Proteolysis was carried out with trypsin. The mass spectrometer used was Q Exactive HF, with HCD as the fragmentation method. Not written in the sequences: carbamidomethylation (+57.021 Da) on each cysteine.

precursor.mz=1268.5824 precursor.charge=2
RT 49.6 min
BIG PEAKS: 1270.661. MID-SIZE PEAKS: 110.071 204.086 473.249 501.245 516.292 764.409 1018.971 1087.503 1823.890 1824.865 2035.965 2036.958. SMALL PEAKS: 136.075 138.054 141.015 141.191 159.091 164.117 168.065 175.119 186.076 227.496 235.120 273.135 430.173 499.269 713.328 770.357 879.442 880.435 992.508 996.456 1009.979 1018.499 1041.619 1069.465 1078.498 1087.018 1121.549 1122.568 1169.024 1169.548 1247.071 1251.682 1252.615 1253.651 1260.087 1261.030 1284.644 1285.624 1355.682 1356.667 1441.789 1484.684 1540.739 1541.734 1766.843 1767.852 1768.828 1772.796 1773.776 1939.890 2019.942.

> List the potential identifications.
VTYHPDGPEGQAYEIDFTPPFR (90%)

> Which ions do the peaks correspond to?
imm. H 110.071, imm. Y 136.075, y1 175.119, y4-NH3 499.269, b4 501.245, y4 516.292, b6 713.328, y6 764.409, b7 770.357, y7 879.442, y8 992.508, b9 996.456, y18-NH3^2+ 1009.979, y18^2+ 1018.499, y19-NH3^2+ 1078.498, y19^2+ 1087.018, y9 1121.549, precursor-NH3^2+ 1260.087, y10 1284.644, y11 1355.682, y13 1540.739, y13 isotope 1541.734, y15 1766.843, y15 isotope 1767.852, b16 1772.796, y16 1823.890, y18 2035.965

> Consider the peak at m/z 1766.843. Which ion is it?
It is y15 at m/z 1766.843: the last 15 residues (PEGQAYEIDFTPPFR), charge 1+.